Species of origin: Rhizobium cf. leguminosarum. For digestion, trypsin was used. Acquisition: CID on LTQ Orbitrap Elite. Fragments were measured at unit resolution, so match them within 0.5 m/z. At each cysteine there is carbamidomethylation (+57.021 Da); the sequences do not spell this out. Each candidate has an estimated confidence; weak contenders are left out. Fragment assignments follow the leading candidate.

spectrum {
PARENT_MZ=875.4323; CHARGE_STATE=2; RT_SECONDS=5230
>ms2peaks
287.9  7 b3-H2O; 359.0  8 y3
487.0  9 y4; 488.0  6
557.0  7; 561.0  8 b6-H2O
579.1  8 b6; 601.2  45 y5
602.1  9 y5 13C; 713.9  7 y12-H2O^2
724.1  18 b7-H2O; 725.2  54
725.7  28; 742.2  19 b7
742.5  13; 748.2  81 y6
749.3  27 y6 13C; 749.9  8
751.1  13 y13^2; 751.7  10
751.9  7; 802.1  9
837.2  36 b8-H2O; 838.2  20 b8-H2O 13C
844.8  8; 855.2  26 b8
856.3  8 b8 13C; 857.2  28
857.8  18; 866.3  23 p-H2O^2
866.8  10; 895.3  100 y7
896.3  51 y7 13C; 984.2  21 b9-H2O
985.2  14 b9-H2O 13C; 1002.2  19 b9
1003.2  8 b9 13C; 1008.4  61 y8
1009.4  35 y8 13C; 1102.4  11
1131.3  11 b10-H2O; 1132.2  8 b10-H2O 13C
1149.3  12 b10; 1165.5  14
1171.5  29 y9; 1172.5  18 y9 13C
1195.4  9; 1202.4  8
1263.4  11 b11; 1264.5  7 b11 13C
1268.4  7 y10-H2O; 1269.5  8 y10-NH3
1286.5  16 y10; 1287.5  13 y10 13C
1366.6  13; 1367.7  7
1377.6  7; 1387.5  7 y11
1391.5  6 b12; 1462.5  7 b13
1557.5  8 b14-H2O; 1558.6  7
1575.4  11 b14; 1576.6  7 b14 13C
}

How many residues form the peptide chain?
Peptide length = 15 residues.

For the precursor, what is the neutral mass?
The calculation (m/z − 1.00728) × 2 returns 1748.850 Da.

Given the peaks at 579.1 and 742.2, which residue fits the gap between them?
The match is tyrosine (Y): gap 163.1, residue mass 163.1.

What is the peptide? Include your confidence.
#1 FTGGTDYLFFNQAIR [confident]

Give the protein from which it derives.
Glycosyltransferase involved in cell wall biosynthesis (GGI64_003005, A0A7Z0IYI6, Rhizobium leguminosarum), residues 203 to 217 (shared; other genes: 19).